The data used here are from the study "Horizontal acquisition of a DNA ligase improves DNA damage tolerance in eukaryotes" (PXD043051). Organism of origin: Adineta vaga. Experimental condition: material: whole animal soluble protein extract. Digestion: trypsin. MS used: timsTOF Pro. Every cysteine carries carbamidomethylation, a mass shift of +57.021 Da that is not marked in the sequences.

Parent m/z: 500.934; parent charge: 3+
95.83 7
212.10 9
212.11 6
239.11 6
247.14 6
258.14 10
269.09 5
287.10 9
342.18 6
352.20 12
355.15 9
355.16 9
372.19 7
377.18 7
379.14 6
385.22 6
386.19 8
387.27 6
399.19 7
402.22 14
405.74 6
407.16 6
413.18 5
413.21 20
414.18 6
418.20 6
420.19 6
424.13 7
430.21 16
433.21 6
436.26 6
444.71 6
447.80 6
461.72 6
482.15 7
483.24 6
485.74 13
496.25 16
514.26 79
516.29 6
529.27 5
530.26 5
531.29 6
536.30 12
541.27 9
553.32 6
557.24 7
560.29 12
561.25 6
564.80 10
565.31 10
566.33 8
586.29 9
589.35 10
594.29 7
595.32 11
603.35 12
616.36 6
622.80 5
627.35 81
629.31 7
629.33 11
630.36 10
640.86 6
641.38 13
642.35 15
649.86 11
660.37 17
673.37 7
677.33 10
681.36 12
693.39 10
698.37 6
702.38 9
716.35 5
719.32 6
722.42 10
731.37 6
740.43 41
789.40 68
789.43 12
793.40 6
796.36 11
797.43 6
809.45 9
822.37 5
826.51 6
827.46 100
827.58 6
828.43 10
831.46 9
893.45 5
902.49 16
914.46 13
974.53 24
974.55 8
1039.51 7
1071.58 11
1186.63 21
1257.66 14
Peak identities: 413.21 y3, 514.26 y4, 627.35 y5, 740.43 y6, 827.46 y7, 974.53 y8, 1071.58 y9, 536.30 y9^2, 564.80 y10^2, 649.86 y12^2, 430.21 b5, 258.14 y2-H2O, 496.25 y4-H2O, 722.42 y6-H2O, 809.45 y7-H2O, 640.86 y12-H2O^2, 212.10 int GGP, 352.20 int ITH
Candidate: MAIGGPFSLITHEK (confidence 99%)
Chemical formula: C68H109N17O19S | Theoretical neutral mass: 1499.7806 Da | Share of listed intensity explained: 40% | Bonds covered: 9 of 13 | Precursor neutral mass: 1499.780 Da | Order not shown by the fragments: M1-A2, I3-G4, H12-K14